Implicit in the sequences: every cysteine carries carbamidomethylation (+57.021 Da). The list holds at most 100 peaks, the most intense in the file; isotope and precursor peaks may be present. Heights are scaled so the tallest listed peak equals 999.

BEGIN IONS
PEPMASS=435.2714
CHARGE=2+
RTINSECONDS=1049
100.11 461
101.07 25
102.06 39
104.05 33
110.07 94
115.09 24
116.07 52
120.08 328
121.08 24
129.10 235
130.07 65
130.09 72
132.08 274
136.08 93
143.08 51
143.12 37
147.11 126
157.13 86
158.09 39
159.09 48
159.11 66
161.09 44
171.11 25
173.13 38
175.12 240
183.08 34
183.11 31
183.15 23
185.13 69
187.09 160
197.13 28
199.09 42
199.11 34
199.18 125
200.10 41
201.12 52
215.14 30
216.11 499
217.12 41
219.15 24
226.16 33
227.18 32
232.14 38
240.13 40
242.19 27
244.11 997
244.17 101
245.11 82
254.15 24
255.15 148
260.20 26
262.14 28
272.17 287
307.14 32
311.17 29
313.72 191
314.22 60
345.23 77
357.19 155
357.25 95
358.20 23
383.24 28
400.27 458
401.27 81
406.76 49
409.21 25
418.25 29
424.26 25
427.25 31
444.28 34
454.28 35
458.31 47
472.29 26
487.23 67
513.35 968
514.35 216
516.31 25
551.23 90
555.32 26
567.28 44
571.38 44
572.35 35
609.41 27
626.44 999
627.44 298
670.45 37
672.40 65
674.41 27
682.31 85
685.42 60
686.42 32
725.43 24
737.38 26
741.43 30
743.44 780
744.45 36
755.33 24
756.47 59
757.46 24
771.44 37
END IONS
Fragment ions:
* 158.09 = y1-NH3+
* 159.09 = immonium W
* 175.12 = y1+
* 199.18 = internal-LI-CO
* 216.11 = a2+
* 217.12 = a2+ 13C
* 226.16 = internal-KP
* 227.18 = internal-LI
* 242.19 = internal-IK
* 244.11 = b2+
* 245.11 = b2+ 13C
* 255.15 = y2-NH3+
* 272.17 = y2+
* 313.72 = y5++
* 314.22 = y5++ 13C
* 357.19 = b3+
* 358.20 = b3+ 13C
* 383.24 = y3-NH3+
* 400.27 = y3+
* 401.27 = y3+ 13C
* 406.76 = y6++
* 513.35 = y4+
* 514.35 = y4+ 13C
* 609.41 = y5-NH3+
* 626.44 = y5+
* 627.44 = y5+ 13C
Suggested sequence: GWLIKPR
Match confidence: 99%
Next best: nothing close
Elemental formula: C42H68N12O8; Protein match: Flavohemoglobin expression-modulating QEGLA motif protein (VC_A1023, Q9KKS7); Protein positions: 590-596; Neutral mass: 868.528 Da

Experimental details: Organism of origin: Vibrio cholerae O1 biovar El Tor str. N16961. Sample conditions: strain: N16961; material: membrane fraction; fraction: gel band 10. Enzyme used for proteolysis: trypsin. Mass spectrometer used: Orbitrap Fusion Lumos.